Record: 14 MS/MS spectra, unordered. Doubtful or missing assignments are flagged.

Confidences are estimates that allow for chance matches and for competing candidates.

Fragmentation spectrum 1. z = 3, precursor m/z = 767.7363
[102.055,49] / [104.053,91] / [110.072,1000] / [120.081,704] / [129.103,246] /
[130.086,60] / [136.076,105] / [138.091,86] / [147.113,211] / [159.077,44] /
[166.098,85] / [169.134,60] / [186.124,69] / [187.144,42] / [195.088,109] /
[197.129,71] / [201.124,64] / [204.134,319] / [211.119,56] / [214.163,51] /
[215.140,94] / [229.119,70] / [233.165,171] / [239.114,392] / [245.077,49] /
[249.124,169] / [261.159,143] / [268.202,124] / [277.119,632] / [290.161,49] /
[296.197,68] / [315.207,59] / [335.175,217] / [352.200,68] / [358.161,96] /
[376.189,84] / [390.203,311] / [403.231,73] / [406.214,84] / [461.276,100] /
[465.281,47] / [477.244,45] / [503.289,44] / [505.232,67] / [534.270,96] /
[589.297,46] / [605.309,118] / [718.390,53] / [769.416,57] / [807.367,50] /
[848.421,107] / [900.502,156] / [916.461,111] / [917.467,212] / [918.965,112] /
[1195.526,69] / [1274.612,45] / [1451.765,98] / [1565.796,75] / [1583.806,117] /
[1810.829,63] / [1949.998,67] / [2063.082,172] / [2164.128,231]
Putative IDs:
  HTIIPDRIEAGTFMIAGAAMGK at M+1 | firm, 99%
Calculated mass: 2299.1817 Da; Share of listed intensity explained: 50%; Protein: UDP-N-acetylglucosamine 1-carboxyvinyltransferase 2 (murAB, P19670); Residues: 226-247; Taxon: Bacillus subtilis
Peak labels:
imm H 110.072
imm F 120.081
b2 239.114
y2 204.134
y1-18 129.103
y3 335.175
y1 147.113
internal TF 249.124
y7 605.309
b13 1451.765
y6 534.270
internal TI 215.140
imm M 104.053
y4 406.214
internal TI-18 197.129
y2-18 186.124
b3 352.200
y1-17 130.086
a2 211.119
y8 718.390
imm E 102.055
b4 465.281
y5 477.244
internal GT 159.077
internal TI-28 187.144

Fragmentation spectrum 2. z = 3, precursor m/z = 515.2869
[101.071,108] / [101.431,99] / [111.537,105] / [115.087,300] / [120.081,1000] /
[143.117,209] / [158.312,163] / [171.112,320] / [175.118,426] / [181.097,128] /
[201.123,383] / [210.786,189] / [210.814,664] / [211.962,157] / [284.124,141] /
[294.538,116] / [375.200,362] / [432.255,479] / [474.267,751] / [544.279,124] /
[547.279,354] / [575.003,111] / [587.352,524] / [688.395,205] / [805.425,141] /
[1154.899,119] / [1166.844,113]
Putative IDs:
  LGIQAFEPTLVE(me)GR | tentative, 40%
  something else | tentative, 60%
Peak labels:
imm F 120.081
y4 474.267
y5 587.352
y1 175.118
y3 375.200
b2 171.112
a2 143.117
y6 688.395
imm Q 101.071

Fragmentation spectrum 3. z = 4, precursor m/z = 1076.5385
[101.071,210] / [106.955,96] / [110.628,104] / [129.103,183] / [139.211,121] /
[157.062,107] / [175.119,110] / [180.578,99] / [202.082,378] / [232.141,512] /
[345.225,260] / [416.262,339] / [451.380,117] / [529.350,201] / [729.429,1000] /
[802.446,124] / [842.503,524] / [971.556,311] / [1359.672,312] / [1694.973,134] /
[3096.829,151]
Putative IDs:
  SNQGTC[+71.0371]YNQRPIVSVGDEVVKGEILADGPSM[+15.9949]ELGE[+14.0157]LALGR | speculative, 30%
  something else | fair, 70%
Peak labels:
y7 729.429
y8 842.503
y2 232.141
b2 202.082
y4 416.262
y9 971.556
y3 345.225
imm Q 101.071
y5 529.350
y1 175.119

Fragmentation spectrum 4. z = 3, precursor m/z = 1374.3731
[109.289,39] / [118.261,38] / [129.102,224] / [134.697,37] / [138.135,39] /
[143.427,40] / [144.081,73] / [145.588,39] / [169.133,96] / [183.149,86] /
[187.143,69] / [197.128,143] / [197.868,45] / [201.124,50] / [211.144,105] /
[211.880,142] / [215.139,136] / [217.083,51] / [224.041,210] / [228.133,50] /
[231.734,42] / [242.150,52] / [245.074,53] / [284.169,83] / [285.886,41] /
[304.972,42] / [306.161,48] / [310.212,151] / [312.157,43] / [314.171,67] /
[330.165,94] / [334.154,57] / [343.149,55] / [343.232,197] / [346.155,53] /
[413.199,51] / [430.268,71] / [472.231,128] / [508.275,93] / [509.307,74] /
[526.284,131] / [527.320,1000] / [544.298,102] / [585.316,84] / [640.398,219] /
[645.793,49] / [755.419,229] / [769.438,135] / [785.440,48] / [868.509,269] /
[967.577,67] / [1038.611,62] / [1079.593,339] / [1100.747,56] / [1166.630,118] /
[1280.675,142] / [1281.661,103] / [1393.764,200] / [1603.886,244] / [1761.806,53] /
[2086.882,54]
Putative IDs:
  LTLSELQGGSFTITNGGTFGSLM(ox)STPILNSPQVGILGMHK at M+1 | tentative, 55%
  LTLSELQGGSFTITN(deam)GGTFGSLM(ox)STPILNSPQVGILGMHK | speculative, 35%
Protein: Dihydrolipoyllysine-residue succinyltransferase component of 2-oxoglutarate dehydrogenase complex (odhB, P16263); Residues: 322-361; Taxon: Bacillus subtilis
Peak labels for the first candidate:
y10 1079.593
y15 1603.886
y7 755.419
y1-18 129.102
y13 1393.764
b3-18 310.212
b2-18 197.128
y12 1280.675
b2 215.139
b5-18 526.284
y4 472.231
y11 1166.630
b5 544.298
internal LSE 330.165
y5 585.316
y2 284.169
a2 187.143
b7 785.440
internal LSE-18 312.157

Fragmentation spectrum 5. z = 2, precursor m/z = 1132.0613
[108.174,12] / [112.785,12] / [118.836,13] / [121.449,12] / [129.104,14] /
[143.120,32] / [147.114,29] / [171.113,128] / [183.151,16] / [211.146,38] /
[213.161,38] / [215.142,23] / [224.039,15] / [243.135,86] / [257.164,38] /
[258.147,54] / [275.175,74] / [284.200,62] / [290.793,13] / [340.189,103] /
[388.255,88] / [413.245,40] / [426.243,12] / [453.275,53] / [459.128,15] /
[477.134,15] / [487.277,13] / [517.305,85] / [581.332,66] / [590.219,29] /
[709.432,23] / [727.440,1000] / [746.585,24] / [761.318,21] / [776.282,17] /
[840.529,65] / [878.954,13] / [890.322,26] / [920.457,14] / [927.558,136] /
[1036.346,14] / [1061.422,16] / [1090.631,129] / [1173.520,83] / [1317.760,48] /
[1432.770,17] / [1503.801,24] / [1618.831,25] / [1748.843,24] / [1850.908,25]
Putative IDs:
  VIEC[+71.0371]EDADNLYSIPLELQK | good, 90%
Protein: CTP synthase (pyrG, P13242); Residues: 236-254; Taxon: Bacillus subtilis
Peak labels:
y6 727.440
y8 927.558
y9 1090.631
internal PLE 340.189
y3 388.255
internal IE 243.135
y4 517.305
b10 1173.520
y2 275.175
internal PLELQ 581.332
y7 840.529
y2-17 258.147
internal IPLE 453.275
y11 1317.760
y2-18 257.164
b2 213.161
internal IP 211.146
y1 147.114
y14 1618.831
y13 1503.801
internal IE-28 215.142
y6-18 709.432
y12 1432.770
internal IP-28 183.151
y1-18 129.104

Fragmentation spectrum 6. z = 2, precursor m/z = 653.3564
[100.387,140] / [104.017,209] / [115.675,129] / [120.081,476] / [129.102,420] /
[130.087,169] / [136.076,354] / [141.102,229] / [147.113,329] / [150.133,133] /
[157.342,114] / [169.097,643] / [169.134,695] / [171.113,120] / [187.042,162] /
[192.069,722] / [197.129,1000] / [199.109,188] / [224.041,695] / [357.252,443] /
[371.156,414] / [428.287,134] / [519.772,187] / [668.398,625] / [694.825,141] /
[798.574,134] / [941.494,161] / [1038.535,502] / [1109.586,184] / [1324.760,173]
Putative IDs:
  VPAPTGDPE(me)APLK | good, 85%
  something else | speculative, 15%
Calculated mass: 1304.6976 Da; Precursor error: +0.5 ppm; Share of listed intensity explained: 59%; Protein: Elongation factor 4 (lepA, P37949); Residues: 190-202; Taxon: Bacillus subtilis
Peak labels:
b2 197.129
a2 169.134
internal PA 169.097
y6 668.398
y3 357.252
y1-18 129.102
internal PTGD 371.156
y1 147.113
internal PA-28 141.102
internal PT 199.109
y10^2+ 519.772
y11 1109.586
y1-17 130.087
y9 941.494
y4 428.287
internal PT-28 171.113

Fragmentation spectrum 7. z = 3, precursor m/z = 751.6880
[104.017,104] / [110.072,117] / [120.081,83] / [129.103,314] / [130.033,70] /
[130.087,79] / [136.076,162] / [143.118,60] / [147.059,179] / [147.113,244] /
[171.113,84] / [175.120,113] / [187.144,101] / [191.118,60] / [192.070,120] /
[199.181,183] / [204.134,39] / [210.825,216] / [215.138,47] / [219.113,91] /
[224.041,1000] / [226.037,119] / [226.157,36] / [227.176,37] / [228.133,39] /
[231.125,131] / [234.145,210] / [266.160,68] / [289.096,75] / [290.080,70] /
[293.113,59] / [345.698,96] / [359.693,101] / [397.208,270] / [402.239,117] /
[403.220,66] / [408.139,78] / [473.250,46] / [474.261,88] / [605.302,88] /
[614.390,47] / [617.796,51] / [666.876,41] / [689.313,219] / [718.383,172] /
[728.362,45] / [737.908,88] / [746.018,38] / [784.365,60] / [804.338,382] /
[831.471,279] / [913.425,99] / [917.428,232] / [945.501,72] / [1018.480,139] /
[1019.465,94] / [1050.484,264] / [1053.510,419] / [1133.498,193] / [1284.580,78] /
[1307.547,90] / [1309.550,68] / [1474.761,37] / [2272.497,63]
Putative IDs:
  KHHAMLLNC[+71.0371]DTLDYEYSK at M+1 | good, 90%
Protein: Galactokinase (galK, P39574); Residues: 183-200; Taxon: Bacillus subtilis
Peak labels:
y6 804.338
y1-18 129.103
b7 831.471
y3 397.208
y1 147.113
y7 917.428
y5 689.313
y2 234.145
y9 1133.498
b6 718.383
imm Y 136.076
y8 1018.480
imm H 110.072
b6^2+ 359.693
y10 1307.547
b4 474.261
b5 605.302
y1-17 130.087
internal DYE 408.139
b8 945.501
b2 266.160
b3 403.220
b10^2+ 617.796
b8^2+ 473.250

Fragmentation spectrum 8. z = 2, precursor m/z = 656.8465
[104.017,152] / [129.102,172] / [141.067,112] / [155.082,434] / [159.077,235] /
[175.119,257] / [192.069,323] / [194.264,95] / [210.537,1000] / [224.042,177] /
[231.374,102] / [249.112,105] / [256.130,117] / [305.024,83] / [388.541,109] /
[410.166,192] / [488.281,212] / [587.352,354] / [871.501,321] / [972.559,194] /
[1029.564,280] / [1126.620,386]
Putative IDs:
  GEPGTGNIVE(me)AVR | good, 85%
  something else | speculative, 15%
Calculated mass: 1311.6783 Da; Precursor error: +0.1 ppm; Share of listed intensity explained: 52%; Protein: Pyridoxal 5'-phosphate synthase subunit PdxS (pdxS, P37527); Residues: 150-162; Taxon: Bacillus subtilis
Peak labels:
internal PG 155.082
y11 1126.620
y5 587.352
y8 871.501
y10 1029.564
y1 175.119
a2 159.077
y4 488.281
y9 972.559
a3 256.130

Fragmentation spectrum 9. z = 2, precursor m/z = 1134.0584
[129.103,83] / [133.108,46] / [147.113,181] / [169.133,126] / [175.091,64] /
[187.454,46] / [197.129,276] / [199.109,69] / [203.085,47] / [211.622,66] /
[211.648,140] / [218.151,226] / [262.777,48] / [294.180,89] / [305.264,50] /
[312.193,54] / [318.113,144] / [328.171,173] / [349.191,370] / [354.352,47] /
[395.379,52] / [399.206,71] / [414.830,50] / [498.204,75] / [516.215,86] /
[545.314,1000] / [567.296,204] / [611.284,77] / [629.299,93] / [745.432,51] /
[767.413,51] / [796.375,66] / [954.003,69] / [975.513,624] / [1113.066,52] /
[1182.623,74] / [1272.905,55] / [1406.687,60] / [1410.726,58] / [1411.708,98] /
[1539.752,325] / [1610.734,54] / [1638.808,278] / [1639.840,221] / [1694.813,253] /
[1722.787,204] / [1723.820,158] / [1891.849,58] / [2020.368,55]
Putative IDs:
  MADPTIVEEVMNAVSIPVMAK with a sodium ion in place of a proton (+21.982 Da) (unlocalised) | good, 90%
Protein: Pyridoxal 5'-phosphate synthase subunit PdxS (pdxS, P37527); Residues: 61-81; Taxon: Bacillus subtilis
Peak labels:
y5 545.314
y18^2+ 975.513
y3 349.191
y14 1539.752
y15 1638.808
internal PV 197.129
y2 218.151
y1 147.113
internal PVM 328.171
b3 318.113
internal PV-28 169.133
b6 629.299
internal PTI-18 294.180
b5 516.215
y1-18 129.103
b6-18 611.284
b5-18 498.204
internal PVMA 399.206
internal PT 199.109
a2 175.091
y13 1410.726
internal PTI 312.193
y7 745.432
b2 203.085

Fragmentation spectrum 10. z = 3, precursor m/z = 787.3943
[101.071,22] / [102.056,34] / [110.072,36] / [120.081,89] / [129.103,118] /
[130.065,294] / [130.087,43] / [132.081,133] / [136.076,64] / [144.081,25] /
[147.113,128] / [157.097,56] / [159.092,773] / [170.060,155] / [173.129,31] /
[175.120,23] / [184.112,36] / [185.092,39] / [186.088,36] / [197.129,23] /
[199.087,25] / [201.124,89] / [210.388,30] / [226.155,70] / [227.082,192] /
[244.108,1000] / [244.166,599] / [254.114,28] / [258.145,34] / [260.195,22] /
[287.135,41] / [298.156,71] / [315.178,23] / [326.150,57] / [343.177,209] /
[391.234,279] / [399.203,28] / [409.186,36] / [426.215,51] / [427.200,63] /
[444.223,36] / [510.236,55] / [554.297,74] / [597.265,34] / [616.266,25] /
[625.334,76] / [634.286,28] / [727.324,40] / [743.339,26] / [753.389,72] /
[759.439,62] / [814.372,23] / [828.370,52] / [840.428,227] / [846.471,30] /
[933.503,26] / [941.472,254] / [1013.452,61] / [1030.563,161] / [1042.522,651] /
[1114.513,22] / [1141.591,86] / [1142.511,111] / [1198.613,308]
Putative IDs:
  MREYFTGQEPSSPSMALLKGK at M+3 | fair, 75%
  something else | speculative, 25%
Peak labels:
y1 147.113
y1-18 129.103
imm F 120.081
imm Y 136.076
b8 1013.452
b6 828.370
y1-17 130.087
b5 727.324
imm E 102.056
imm Q 101.071

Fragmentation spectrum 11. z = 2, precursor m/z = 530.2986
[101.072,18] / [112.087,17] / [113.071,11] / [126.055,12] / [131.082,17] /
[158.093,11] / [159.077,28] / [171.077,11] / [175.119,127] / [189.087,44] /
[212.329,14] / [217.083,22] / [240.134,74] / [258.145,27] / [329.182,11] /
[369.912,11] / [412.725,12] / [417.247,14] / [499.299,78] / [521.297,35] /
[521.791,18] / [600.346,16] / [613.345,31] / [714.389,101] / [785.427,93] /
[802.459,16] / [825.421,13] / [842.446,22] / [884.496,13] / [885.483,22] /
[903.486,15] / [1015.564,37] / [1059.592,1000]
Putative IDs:
  GTVATGRVE(me)R | good, 85%
  something else | speculative, 15%
Calculated mass: 1058.5833 Da; Precursor error: -0.6 ppm; Share of listed intensity explained: 83%; Protein: Elongation factor Tu (tuf, P33166); Residues: 226-235; Taxon: Bacillus subtilis
Peak labels:
parent 1059.592
y1 175.119
y6-17 714.389
y7-17 785.427
b3-18 240.134
parent-18^2+ 521.297
y5-17 613.345
b2 159.077
b3 258.145
b9 885.483
parent-17^2+ 521.791
imm R-17 112.087
a2 131.082
y7 802.459
y3 417.247
y8-17 884.496
b4 329.182
y1-17 158.093

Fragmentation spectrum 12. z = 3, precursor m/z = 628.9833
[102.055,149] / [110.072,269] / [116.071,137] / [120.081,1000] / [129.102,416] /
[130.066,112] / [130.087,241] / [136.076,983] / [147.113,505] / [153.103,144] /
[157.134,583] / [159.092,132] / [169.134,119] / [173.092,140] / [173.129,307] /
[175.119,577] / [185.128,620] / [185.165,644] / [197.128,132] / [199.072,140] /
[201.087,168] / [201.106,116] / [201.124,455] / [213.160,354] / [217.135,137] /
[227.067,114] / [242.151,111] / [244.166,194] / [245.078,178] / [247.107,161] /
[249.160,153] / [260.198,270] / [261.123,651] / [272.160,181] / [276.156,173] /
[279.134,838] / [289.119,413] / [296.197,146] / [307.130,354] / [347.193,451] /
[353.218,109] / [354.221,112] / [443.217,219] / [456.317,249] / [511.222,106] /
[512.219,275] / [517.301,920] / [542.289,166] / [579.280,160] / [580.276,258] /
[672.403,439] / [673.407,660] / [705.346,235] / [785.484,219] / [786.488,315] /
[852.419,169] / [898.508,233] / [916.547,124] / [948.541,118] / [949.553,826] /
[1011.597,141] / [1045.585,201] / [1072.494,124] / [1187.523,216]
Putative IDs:
  LAISLAEN(deam)GYFYVMHR | fair, 80%
  something else | speculative, 20%
Peak labels:
imm F 120.081
imm Y 136.076
b2 185.128
a2 157.134
y1 175.119
imm H 110.072
y5 705.346
y3 443.217
y9 1187.523
internal AIS 272.160
y6 852.419
y4 542.289
imm E 102.055
y8 1072.494

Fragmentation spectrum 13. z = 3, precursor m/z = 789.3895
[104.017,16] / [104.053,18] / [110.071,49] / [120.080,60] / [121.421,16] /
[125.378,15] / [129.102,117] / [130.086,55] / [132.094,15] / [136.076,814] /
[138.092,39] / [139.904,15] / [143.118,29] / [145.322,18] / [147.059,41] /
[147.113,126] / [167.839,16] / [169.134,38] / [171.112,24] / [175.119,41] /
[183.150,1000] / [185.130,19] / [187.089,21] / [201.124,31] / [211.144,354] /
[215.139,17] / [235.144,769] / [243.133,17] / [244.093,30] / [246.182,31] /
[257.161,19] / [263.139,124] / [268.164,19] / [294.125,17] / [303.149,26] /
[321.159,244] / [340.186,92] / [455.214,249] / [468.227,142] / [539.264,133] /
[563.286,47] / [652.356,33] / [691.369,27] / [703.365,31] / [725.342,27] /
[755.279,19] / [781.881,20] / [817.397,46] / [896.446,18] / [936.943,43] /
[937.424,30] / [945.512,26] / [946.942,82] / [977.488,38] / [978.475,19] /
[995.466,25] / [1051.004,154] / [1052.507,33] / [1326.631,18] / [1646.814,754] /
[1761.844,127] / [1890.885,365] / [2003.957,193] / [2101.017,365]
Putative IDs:
  YVPIEDPEAFREQHLAFC[+71.0371]K at M+3 | good, 90%
Protein: tRNA uridine(34) hydroxylase (trhO, O31457); Residues: 13-31; Taxon: Bacillus subtilis
Peak labels:
internal PI-28 183.150
imm Y 136.076
a2 235.144
y13 1646.814
y17 2101.017
y15 1890.885
internal PI 211.144
internal PIED 455.214
y2 321.159
y16 2003.957
y17^2+ 1051.004
y3 468.227
y4 539.264
y14 1761.844
y1 147.113
b2 263.139
y1-18 129.102
internal PIE 340.186
imm F 120.080
y1-17 130.086
imm H 110.071
y15-18^2+ 936.943
y5 652.356
y15-17^2+ 937.424
y2-18 303.149
internal LA 185.130
internal IE 243.133
internal IE-28 215.139

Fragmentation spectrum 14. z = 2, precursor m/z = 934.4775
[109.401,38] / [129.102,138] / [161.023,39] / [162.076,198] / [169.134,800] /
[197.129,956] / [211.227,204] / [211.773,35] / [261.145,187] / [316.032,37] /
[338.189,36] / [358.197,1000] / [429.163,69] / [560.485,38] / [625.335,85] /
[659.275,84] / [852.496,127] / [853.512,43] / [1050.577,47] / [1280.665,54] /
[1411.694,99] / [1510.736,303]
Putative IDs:
  VKPVSNVQPTDDMVPVE(me) | tentative, 40%
  something else | tentative, 60%
Peak labels:
y3 358.197
internal PV 197.129
internal PV-28 169.134
y1 162.076
y2 261.145
b8 852.496
b13 1411.694
internal PVSNVQ 625.335
internal PTDDMV 659.275
internal PTDD 429.163
b12 1280.665

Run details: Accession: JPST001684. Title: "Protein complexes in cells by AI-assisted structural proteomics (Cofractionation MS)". Species sampled: Bacillus subtilis subsp. subtilis str. 168. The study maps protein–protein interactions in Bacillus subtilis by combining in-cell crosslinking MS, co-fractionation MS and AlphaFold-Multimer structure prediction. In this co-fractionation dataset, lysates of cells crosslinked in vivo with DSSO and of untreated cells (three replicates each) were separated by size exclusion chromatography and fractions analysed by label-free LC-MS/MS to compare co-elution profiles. Digestion: trypsin. Instrument for these spectra: Q Exactive.